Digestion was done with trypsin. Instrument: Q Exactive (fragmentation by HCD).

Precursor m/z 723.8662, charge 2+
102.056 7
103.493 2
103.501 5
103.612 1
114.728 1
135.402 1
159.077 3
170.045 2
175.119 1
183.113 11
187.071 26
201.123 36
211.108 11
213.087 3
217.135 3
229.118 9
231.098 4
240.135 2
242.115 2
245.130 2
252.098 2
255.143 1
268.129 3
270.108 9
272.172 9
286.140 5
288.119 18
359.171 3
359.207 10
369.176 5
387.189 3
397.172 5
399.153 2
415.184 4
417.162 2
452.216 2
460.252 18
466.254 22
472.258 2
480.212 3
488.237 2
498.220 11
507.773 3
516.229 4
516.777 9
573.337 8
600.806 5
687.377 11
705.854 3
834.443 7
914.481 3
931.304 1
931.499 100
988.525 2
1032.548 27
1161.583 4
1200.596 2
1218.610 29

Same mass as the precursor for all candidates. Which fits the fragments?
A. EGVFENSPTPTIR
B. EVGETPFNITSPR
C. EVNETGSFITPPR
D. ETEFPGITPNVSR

The answer is B.

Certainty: 0.99
Ion assignments: 102.056 [a1]; 159.077 [internal-GE-CO]; 175.119 [y1]; 187.071 [internal-GE]; 201.123 [a2]; 211.108 [b2-H2O]; 213.087 [internal-ET-H2O]; 217.135 [internal-PF-CO]; 229.118 [b2]; 231.098 [internal-ET]; 245.130 [internal-PF]; 255.143 [y2-NH3]; 268.129 [b3-H2O]; 270.108 [internal-GET-H2O]; 272.172 [y2]; 286.140 [b3]; 288.119 [internal-GET]; 359.171 [internal-PFN]; 359.207 [y3]; 387.189 [a4]; 397.172 [b4-H2O]; 415.184 [b4]; 460.252 [y4]; 466.254 [y8++]; 472.258 [internal-PFNI]; 488.237 [a5]; 498.220 [b5-H2O]; 507.773 [y9-H2O++]; 516.229 [b5]; 516.777 [y9++]; 573.337 [y5]; 600.806 [y11-H2O++]; 687.377 [y6]; 834.443 [y7]; 914.481 [y8-NH3]; 931.499 [y8]; 1032.548 [y9]; 1161.583 [y10]; 1200.596 [y11-H2O]; 1218.610 [y11]